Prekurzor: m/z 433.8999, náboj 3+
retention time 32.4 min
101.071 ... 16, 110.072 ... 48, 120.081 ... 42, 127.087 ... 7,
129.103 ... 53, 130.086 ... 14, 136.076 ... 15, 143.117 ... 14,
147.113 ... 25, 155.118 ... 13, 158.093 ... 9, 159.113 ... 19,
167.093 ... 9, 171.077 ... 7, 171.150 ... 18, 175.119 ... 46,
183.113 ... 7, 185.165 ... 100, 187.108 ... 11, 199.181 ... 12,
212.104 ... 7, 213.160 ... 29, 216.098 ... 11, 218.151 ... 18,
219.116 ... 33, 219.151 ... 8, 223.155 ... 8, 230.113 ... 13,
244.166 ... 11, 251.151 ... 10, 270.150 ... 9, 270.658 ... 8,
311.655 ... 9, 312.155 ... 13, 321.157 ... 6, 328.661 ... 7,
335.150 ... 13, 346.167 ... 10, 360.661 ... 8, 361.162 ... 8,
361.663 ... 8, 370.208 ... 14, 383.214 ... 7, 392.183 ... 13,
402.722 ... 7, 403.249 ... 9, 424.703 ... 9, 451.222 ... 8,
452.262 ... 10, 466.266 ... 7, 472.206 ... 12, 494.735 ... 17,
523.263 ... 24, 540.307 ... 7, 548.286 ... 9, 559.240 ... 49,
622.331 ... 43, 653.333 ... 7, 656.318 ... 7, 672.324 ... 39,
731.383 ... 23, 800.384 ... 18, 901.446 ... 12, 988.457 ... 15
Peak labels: 101.071 is Imm-Q; 110.072 is Imm-H; 158.093 is y1-NH3; 175.119 is y1; 185.165 is a2; 213.160 is b2; 335.150 is y2; 392.183 is y6-NH3^2+; 451.222 is y7^2+; 472.206 is y3; 494.735 is y8^2+; 559.240 is y4; 672.324 is y5; 800.384 is y6; 988.457 is y8
Proposed sequence: LVVSTQLSHC[Carbamidomethyl]R, probability 0.99
Modifications: carbamidomethylation on C10; Monoisotopic mass: 1298.6765 Da; Intensity explained: 39%; Cleavages seen: 9 of 10; From protein: Peroxisomal membrane protein 11C (PEX11G, Q96HA9); Neutral mass: 1298.678 Da; Stretches of unproven order: L1-V2

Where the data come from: Species: Homo sapiens. Sample conditions: material: liver tissue; method: LC-MS/MS, Q Exactive HF. The experiment used HCD for fragmentation.